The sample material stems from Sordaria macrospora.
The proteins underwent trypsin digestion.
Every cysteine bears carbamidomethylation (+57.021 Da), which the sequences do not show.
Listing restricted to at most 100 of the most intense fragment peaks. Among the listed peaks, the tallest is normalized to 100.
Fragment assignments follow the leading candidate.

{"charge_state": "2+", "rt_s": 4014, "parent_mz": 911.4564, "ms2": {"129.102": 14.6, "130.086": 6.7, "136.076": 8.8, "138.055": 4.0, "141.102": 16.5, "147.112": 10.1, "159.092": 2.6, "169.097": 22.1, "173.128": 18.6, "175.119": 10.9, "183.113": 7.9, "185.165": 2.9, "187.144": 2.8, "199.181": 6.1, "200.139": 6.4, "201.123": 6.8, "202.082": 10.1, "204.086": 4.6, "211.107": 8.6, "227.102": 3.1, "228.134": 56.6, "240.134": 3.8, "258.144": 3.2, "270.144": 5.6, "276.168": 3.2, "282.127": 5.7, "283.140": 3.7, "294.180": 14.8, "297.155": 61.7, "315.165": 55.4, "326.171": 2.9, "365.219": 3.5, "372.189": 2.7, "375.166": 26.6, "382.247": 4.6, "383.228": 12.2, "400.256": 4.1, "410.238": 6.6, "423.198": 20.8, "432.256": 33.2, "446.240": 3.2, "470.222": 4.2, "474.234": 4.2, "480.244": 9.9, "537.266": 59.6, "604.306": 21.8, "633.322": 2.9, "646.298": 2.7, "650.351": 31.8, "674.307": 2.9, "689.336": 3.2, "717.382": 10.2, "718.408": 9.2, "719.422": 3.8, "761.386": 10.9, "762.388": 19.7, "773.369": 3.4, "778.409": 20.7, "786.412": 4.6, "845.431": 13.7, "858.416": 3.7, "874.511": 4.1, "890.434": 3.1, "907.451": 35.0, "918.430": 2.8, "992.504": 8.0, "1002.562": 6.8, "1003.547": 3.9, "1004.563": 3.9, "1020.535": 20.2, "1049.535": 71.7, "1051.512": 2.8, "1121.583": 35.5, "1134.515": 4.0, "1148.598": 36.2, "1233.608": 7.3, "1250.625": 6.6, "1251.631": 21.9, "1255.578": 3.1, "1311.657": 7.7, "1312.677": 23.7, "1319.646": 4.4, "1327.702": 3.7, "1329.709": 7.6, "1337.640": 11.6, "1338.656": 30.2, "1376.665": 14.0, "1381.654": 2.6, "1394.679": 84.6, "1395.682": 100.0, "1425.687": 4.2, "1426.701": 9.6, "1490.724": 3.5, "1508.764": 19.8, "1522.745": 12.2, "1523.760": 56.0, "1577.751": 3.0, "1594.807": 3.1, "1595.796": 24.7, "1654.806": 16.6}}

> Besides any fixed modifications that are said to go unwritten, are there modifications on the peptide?
None to report.

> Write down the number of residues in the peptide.
Peptide length = 17 residues.

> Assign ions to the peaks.
136.076 is immonium Y | 141.102 is a2 | 169.097 is b2 | 175.119 is y1 | 276.168 is y2 | 282.127 is b3-18 | 432.256 is y4 | 604.306 is y6 | 646.298 is a6 | 674.307 is b6 | 717.382 is y7 | 773.369 is b7 | 845.431 is y8 | 992.504 is y9 | 1049.535 is y10 | 1148.598 is y11 | 1311.657 is y12 | 1425.687 is y13 | 1522.745 is y14

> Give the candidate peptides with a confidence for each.
APMPNYVGFQIGDGVTR (confidence 0.99)
Probable co-eluting peptide: INSIGSETLEQIGGEFK, charge 2, m/z 911.47; its peaks: 147.112 is y1 | 228.134 is b2 | 294.180 is y2 | 315.165 is b3 | 480.244 is y4 | 537.266 is y5 | 650.351 is y6 | 778.409 is y7 | 907.451 is y8 | 1020.535 is y9 | 1121.583 is y10 | 1250.625 is y11 | 1394.679 is y13